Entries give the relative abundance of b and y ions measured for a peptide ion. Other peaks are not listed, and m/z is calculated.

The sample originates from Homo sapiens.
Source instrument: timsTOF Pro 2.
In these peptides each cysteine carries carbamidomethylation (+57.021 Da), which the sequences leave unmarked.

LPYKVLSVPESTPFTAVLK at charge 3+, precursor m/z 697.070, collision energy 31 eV
388.239 60 y7++
401.247 23 b7++
450.781 92 b8++
499.308 12 b9++
502.302 23 b4
531.350 65 y5
563.829 25 b10++
595.327 100 y11++
601.371 44 b5
607.345 31 b11++
644.861 76 y12++
657.869 65 b12++
706.395 46 b13++
714.455 68 b6
775.471 66 y7
801.487 52 b7
858.501 13 y16++
876.519 43 y8
900.555 66 b8
940.032 52 y17++
963.551 25 y9
988.559 30 y18++
1092.594 40 y10
1126.651 11 b10
1189.646 23 y11
1213.683 47 b11
1314.730 43 b12

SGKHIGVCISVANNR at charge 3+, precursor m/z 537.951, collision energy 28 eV
290.664 17 b6++
403.205 23 y3
410.215 6 b4
420.213 32 b8++
467.232 16 y8++
474.242 96 y4
520.271 27 b10++
523.299 29 b5
573.310 49 y5
580.320 24 b6
660.342 100 y6
662.346 30 b13++
670.349 45 y12++
679.389 20 b7
762.907 24 y14++
773.426 26 y7
839.419 17 b8
1089.547 20 y10

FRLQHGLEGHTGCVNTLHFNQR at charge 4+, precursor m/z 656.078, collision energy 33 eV
304.177 49 b2
351.178 100 y5++
370.204 36 b6++
417.220 73 y3
426.746 46 b7++
458.243 65 y7++
519.778 51 b9++
545.319 45 b4
564.289 68 y4
564.799 59 y9++
588.307 48 b10++
644.814 25 y10++
667.342 43 b12++
701.348 58 y5
723.849 25 y12++
739.400 10 b6
747.357 23 b13++
792.378 18 y13++
814.432 20 y6
853.913 25 b15++
915.480 27 y7
981.526 32 b8
1128.591 9 y9
1175.607 9 b10

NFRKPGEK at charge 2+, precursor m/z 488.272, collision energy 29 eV
262.119 40 b2
333.177 69 y3
418.220 43 b3
430.230 100 y4
546.315 59 b4
558.325 72 y5
643.367 25 b5
700.389 55 b6
714.426 43 y6
829.432 43 b7

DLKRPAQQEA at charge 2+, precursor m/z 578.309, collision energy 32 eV
475.215 66 y4
513.314 23 b4
643.305 77 y6
799.406 100 y7
809.463 23 b7
927.501 72 y8
937.521 96 b8

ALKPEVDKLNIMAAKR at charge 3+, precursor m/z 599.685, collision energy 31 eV
313.223 43 b3
402.231 94 y7++
458.773 23 y8++
497.800 59 b9++
522.821 36 y9++
576.329 91 y5
580.334 56 y10++
629.869 27 y11++
676.884 28 b12++
689.413 11 y6
694.390 32 y12++
742.916 100 y13++
753.414 33 b7
803.456 60 y7
806.964 42 y14++
881.509 10 b8
916.540 23 y8
1044.635 64 y9
1159.662 24 y10

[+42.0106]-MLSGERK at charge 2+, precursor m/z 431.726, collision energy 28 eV
303.214 32 y2
431.196 5 b4
432.257 6 y3
489.278 59 y4
576.310 100 y5
689.394 37 y6

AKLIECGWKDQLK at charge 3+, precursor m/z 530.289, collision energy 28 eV
313.223 32 b3
388.255 20 y3
426.307 35 b4
503.282 25 y4
517.758 44 y8++
582.279 100 y9++
631.377 20 y5
638.821 55 y10++
695.363 82 y11++
817.457 38 y6
874.478 70 y7
1034.509 31 y8
1163.551 38 y9
1276.635 46 y10